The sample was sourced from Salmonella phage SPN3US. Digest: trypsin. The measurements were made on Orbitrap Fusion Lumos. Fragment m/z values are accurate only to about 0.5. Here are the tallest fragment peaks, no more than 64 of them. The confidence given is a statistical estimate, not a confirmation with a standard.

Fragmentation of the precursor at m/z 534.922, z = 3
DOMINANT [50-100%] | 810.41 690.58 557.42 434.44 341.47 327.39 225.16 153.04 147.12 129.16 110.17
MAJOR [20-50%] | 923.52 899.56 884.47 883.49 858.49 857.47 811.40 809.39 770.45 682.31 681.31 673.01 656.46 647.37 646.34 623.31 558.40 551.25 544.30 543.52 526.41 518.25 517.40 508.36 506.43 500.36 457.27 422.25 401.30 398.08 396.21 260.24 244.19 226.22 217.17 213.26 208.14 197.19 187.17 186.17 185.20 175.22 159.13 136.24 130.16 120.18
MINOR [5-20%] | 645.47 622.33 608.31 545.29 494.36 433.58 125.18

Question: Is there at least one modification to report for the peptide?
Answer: No, none.

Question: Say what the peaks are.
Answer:
  341.47 b6++
  225.16 b2+
  147.12 y1+
  110.17 imm(H)
  129.16 y1-H2O+
  646.34 y6+
  681.31 b6+
  809.39 y7+
  260.24 y2+
  544.30 b5+
  120.18 imm(F)
  398.08 b7++
  136.24 imm(Y)
  197.19 a2+
  543.52 b10++
  545.29 b5+ iso1

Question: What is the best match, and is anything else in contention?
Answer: SHGFDHLYGAEELK 0.99